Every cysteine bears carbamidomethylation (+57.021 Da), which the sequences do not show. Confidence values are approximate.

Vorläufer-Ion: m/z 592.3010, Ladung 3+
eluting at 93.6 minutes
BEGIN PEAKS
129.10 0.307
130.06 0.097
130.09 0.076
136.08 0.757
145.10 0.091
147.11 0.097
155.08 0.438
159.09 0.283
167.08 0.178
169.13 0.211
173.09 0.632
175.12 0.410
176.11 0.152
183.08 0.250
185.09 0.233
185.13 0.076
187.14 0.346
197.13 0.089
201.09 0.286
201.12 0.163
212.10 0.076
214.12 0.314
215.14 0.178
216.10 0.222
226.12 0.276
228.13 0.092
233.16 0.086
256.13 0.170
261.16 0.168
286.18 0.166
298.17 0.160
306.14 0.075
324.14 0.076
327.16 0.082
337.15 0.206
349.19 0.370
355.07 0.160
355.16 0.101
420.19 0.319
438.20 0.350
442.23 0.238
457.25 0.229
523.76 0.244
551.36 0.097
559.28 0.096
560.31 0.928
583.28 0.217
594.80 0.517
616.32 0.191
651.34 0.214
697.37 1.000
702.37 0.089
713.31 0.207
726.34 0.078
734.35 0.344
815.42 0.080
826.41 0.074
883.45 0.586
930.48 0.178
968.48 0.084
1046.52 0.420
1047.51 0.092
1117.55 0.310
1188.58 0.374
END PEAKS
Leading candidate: EAATTIAAYWHGTQVR, 99%
Monoisotopic mass: 1773.8798 Da | Mass error: +0.8 ppm | Backbone bonds with an ion: 9 of 15 | Source protein: Unconventional myosin-Ib (Myo1b, E9Q580) | Position in protein: 787-802 | Protein's organism: Mus musculus | Stretches of unproven order: E1-A2, A3-T5, G12-V15
Fragment assignments: 136.08 immonium Y; 159.09 immonium W; 173.09 a(2); 175.12 y(1); 183.08 b(2)-H2O; 185.13 int. IA; 187.14 int. TI-CO; 197.13 int. TI-H2O; 201.09 b(2); 215.14 int. TI; 228.13 int. QV; 286.18 int. TIA; 306.14 int. AAY; 349.19 y(6)++; 355.16 b(4)-H2O; 442.23 y(7)++; 523.76 y(8)++; 559.28 y(9)++; 560.31 y(5); 594.80 y(10)++; 651.34 y(11)++; 697.37 y(6); 883.45 y(7); 1046.52 y(8); 1117.55 y(9); 1188.58 y(10)

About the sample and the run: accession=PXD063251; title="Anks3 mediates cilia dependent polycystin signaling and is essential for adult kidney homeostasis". Sample origin: Mus musculus. The sample: strain: Pkd1 flox/flox; Pax8rtTA; TetOCre; material: primary kidney cell culture; extract: anti-Anks3 immunoprecipitate, 75 kDa gel band. Digested with trypsin. Instrument used: Q Exactive Plus.